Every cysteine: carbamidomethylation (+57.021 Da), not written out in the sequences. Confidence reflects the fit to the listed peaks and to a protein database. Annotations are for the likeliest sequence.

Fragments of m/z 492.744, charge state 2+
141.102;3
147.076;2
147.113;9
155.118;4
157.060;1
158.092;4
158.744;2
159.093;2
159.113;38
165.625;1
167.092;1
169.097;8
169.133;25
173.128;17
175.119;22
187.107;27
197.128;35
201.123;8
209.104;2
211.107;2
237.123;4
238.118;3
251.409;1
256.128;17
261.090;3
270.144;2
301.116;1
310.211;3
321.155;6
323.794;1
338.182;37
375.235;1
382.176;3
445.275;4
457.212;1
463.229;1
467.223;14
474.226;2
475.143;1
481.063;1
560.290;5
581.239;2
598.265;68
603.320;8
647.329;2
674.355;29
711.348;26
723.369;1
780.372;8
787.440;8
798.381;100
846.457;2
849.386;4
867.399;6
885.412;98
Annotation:
y1+	175.119
y2+	338.182
y3+	467.223
y4+	598.265
y5+	711.348
y6+	798.381
y7+	885.412
b2+	187.107
y1-NH3+	158.092
y2-NH3+	321.155
y4-NH3+	581.239
y6-H2O+	780.372
y7-H2O+	867.399
b2-H2O+	169.097
b3-H2O+	256.128
a2+	159.113
int SL-CO	173.128
int SL	201.123
int ME	261.090
Possible peptides:
#1 VSSLMEYR	0.99
Modified residues: none; Theoretical neutral mass: 983.4746 Da; Backbone bonds with an ion: 7 of 7; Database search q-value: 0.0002; Protein's organism: Caenorhabditis elegans; Precursor neutral mass: 983.473 Da; Order not shown by the fragments: none

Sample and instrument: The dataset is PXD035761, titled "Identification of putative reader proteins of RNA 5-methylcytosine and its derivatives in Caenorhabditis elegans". The sample derives from Caenorhabditis elegans. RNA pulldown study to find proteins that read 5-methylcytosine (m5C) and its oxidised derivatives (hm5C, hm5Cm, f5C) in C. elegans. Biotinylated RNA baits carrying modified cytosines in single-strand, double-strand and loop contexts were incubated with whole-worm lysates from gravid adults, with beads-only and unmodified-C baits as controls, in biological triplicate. Recorded for this sample: material: whole worm lysate, RNA bait pulldown; time: gravid adult; medium: NGM plates with E. coli HB101. The proteins underwent trypsin digestion. Mass spectrometer: Q Exactive. Fragment peaks have been charge-reduced to 1+ wherever their charge could be determined.